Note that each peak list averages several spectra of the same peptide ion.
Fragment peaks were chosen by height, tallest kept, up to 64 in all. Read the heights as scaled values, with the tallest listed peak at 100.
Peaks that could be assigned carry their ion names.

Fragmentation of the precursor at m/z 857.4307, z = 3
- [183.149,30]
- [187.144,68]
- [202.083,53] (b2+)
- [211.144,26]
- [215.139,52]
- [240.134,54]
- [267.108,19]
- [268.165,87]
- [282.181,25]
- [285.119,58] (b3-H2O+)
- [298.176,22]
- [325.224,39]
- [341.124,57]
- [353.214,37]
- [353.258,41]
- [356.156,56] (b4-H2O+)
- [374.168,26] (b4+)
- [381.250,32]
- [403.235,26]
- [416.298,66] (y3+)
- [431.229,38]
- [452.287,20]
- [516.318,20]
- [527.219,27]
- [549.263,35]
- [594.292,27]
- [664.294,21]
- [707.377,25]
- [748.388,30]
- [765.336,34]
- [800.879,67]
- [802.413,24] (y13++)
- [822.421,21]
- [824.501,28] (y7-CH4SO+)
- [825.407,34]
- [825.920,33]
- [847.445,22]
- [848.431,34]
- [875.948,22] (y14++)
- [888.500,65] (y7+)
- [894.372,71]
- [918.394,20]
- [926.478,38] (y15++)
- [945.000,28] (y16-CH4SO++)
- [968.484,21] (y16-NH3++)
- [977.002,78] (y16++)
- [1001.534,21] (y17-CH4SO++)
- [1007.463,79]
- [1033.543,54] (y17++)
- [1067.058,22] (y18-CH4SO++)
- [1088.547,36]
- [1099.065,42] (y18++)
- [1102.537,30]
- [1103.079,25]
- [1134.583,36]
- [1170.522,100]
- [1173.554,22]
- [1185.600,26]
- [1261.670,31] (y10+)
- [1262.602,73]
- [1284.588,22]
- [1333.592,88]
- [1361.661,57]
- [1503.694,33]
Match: NSTAMLTTFNEVNMKPIM[+15.9949]DLRK
Conf.: confident, 98%
Alternatives: n/a
Mods: oxidation on M18 | Theoretical neutral mass: 2569.2703 Da | Intensity explained: 29% | Bond coverage: 10 of 21 | Protein match: Dihydrolipoyllysine-residue succinyltransferase component of 2-oxoglutarate dehydrogenase complex (sucB, P0AFG6) | Position in protein: 197-218 | Stretches of unproven order: N1-S2, T3-A4, N10-V12, N13-K15, P16-D19, L20-K22

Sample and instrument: Species sampled: Escherichia coli. Precursors were fragmented using HCD.